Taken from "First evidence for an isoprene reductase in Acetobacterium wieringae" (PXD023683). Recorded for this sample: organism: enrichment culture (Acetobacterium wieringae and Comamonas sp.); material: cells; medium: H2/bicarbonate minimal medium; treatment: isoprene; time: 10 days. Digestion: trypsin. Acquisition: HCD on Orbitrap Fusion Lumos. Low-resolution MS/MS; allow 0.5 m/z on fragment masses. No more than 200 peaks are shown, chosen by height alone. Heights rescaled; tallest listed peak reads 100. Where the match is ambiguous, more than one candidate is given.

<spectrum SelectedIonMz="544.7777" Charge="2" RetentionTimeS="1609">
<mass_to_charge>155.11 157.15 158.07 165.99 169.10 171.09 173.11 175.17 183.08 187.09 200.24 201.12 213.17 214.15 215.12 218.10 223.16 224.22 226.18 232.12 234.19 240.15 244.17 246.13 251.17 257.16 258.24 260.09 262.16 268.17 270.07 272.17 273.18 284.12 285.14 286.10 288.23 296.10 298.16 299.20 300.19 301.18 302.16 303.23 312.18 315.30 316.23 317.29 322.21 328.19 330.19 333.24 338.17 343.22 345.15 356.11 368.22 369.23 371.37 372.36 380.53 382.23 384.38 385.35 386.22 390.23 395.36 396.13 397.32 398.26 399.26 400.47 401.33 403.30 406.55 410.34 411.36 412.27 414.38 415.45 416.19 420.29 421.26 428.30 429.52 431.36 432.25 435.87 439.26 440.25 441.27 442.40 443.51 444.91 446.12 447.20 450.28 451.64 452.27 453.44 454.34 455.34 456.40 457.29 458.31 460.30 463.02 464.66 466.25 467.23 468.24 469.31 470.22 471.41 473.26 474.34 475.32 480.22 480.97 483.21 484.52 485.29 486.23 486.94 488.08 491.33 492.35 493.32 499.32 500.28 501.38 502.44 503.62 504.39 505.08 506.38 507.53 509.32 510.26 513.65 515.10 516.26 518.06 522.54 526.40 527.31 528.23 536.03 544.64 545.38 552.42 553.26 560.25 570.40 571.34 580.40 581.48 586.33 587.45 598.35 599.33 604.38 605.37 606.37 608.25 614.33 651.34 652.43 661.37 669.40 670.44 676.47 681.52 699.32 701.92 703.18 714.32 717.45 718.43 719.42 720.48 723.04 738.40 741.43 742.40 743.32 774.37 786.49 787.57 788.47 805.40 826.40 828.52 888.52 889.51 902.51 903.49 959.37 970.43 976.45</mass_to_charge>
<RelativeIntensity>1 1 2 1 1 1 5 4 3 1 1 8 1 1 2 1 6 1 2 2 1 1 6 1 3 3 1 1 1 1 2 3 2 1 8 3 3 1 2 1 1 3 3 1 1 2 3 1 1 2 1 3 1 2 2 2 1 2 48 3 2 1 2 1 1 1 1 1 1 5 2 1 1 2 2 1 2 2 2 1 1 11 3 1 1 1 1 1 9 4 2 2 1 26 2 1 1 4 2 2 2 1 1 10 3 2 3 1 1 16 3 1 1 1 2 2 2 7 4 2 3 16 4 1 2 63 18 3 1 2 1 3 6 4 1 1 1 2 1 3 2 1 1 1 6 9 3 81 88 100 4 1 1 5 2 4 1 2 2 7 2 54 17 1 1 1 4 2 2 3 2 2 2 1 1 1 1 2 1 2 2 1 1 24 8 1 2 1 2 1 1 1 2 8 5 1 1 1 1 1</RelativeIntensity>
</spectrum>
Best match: EAFHIASTGR, 99%
Mods: none
Chemical formula: C47H73N15O15
Theoretical neutral mass: 1087.5411 Da
Precursor error: -0.2 ppm
Share of listed intensity explained: 48%
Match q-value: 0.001
Measured neutral mass: 1087.541 Da
Stretches of unproven order: E1-A2, T8-G9
Fragment annotation:
173.11  a2+
175.17  y1+
183.08  b2-H2O+
201.12  b2+
215.12  y2-NH3+
316.23  y3-NH3+
333.24  y3+
371.37  y7++
420.29  y4+
421.26  y4+ isotope
444.91  y8++
457.29  a4+
467.23  b4-H2O+
473.26  y5-H2O+
485.29  b4+
486.23  b4+ isotope
491.33  y5+
492.35  y5+ isotope
536.03  prec-H2O++
580.40  b5-H2O+
581.48  b5-H2O+ isotope
586.33  y6-H2O+
598.35  b5+
599.33  b5+ isotope
604.38  y6+
605.37  y6+ isotope
651.34  b6-H2O+
652.43  b6-H2O+ isotope
669.40  b6+
670.44  b6+ isotope
741.43  y7+
742.40  y7+ isotope
888.52  y8+
889.51  y8+ isotope